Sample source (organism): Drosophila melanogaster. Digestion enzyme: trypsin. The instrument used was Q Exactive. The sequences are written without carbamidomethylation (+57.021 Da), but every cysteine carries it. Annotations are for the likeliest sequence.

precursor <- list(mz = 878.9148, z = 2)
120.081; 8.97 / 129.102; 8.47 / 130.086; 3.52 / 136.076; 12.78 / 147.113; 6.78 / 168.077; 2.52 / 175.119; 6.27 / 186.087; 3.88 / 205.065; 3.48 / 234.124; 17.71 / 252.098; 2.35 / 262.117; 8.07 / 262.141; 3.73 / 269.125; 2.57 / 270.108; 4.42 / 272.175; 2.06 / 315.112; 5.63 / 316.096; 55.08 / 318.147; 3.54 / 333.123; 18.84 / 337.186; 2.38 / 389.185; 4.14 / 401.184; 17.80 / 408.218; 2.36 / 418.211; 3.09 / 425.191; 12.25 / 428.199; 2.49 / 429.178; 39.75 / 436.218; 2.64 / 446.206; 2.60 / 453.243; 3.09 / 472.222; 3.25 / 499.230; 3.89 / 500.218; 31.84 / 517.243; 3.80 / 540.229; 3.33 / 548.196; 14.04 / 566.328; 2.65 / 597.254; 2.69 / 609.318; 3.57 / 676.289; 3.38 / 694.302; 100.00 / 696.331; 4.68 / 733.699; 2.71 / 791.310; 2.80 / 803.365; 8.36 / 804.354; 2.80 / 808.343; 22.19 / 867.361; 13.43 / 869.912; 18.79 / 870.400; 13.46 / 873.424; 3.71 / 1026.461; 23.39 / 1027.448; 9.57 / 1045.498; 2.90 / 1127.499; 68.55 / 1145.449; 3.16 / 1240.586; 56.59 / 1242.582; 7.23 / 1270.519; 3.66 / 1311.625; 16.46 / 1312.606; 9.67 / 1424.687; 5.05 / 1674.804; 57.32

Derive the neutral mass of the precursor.
1755.815 Da, found by subtracting 1.00728 from the m/z and multiplying the difference by 2.

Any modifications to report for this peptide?
Yes. Modification entry: oxidation on M3.

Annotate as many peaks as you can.
mz,ion
147.113,y1
262.141,y2
540.229,y4
597.254,y5
694.302,y6
808.343,y7
1026.461,y9
1127.499,y10
1240.586,y11
1311.625,y12
186.087,b2
333.123,b3
446.206,b4
517.243,b5
129.102,y1-H2O
130.086,y1-NH3
676.289,y6-H2O
791.310,y7-NH3
168.077,b2-H2O
269.125,b3-CH4SO
315.112,b3-H2O
316.096,b3-NH3
428.199,b4-H2O
429.178,b4-NH3
453.243,b5-CH4SO
499.230,b5-H2O
500.218,b5-NH3
566.328,b6-CH4SO
418.211,a4
869.912,p-H2O^2+
870.400,p-NH3^2+
205.065,GM(ox) internal
270.108,PGD internal
318.147,GM(ox)L internal
389.185,GM(ox)LA internal
548.196,PGDYD internal
120.081,imm. F
136.076,imm. Y

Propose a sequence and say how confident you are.
QGM(ox)LALTFANPGDYDK
Assignment confidence: secure

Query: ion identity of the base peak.
m/z 694.302 is assigned as y6, that is, the last 6 residues (PGDYDK), charge 1+.